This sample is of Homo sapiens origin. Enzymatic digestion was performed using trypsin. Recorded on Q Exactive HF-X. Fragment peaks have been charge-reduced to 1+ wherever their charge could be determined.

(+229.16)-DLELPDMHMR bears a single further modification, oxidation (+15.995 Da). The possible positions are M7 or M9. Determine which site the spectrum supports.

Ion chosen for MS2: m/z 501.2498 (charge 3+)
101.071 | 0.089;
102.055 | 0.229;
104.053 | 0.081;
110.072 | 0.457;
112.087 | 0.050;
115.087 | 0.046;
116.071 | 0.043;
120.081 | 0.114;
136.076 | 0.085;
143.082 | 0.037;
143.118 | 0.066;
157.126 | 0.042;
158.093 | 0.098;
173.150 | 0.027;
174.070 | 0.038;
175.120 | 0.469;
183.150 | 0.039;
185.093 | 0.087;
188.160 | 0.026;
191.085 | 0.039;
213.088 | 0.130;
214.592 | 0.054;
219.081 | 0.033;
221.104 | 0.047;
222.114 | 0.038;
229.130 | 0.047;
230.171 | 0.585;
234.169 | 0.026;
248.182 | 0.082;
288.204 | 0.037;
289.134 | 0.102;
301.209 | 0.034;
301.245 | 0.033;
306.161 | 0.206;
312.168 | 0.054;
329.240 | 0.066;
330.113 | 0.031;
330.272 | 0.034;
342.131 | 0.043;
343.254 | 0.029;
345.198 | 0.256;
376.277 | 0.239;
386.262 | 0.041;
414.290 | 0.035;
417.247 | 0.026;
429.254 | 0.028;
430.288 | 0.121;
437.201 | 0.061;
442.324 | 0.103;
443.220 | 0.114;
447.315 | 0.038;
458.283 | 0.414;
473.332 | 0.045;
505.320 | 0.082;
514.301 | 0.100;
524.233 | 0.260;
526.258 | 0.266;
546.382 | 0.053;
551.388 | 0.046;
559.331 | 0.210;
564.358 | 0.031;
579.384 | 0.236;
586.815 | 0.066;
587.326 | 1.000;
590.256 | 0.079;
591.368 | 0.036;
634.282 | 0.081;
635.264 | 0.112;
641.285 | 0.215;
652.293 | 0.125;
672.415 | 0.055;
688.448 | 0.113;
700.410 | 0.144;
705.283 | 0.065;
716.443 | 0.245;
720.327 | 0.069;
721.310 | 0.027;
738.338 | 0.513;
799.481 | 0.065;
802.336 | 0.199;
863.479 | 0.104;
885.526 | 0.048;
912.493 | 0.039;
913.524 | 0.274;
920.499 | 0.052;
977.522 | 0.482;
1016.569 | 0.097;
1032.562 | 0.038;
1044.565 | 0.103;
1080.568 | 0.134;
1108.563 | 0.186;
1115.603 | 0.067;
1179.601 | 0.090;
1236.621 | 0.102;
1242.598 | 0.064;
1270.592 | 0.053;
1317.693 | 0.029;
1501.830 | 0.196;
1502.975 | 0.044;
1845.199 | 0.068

M7 carries the modification: (+229.16)-DLELPDM(+15.99)HMR. M7 fits y3²⁺ at 222.114, y2 at 306.161 and y3 at 443.220; the alternative, M9, fails to.

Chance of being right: 99%
Ions assigned:
102.06	Imm-E
104.05	Imm-M
110.07	Imm-H
112.09	Imm-R-NH3
158.09	y1-NH3
175.12	y1
222.11	y3²⁺
230.17	cleaved tag
289.13	y2-NH3
306.16	y2
345.20	b1
430.29	a2
443.22	y3
458.28	b2
526.26	y4-CH4SO
559.33	a3
587.33	b3
590.26	y4
641.29	y5-CH4SO
672.42	a4
700.41	b4
705.28	y5
738.34	y6-CH4SO
802.34	y6
912.49	b6